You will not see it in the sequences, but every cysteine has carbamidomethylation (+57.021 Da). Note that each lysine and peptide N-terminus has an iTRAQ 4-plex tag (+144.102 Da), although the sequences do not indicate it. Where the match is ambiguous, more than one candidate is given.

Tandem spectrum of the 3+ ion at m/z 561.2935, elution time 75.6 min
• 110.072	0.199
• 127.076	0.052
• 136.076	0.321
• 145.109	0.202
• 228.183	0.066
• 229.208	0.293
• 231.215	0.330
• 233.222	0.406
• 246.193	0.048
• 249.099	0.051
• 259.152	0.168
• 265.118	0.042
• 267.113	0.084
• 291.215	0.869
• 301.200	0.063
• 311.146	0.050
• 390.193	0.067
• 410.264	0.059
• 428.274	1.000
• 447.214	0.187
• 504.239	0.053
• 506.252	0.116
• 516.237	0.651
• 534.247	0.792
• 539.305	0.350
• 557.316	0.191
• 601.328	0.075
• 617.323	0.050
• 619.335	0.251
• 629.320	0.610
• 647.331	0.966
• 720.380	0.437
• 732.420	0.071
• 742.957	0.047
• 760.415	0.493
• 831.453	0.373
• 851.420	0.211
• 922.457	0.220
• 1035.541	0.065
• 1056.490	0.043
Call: NMGSLIAMYEHK
Conf.: 99%
Calculated monoisotopic mass: 1680.8571 Da
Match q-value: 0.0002
Organism: Neisseria gonorrhoeae
Measured neutral mass: 1680.859 Da
Order taken from the database: none
Marked peaks: H immonium 110.072; Y immonium 136.076; intact tag 145.109; b1 259.152; y1 291.215; b2 390.193; y2-H2O 410.264; y2 428.274; b3 447.214; a4 506.252; b4-H2O 516.237; b4 534.247; y3-H2O 539.305; y3 557.316; a5 619.335; b5-H2O 629.320; b5 647.331; y4 720.380; a6 732.420; b6 760.415; b7 831.453; y5 851.420; y6 922.457; y7 1035.541

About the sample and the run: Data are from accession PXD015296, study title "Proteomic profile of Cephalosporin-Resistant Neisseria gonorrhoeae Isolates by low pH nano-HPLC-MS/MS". The sample under study is from Neisseria gonorrhoeae. Enzyme: trypsin. MS used: Q Exactive.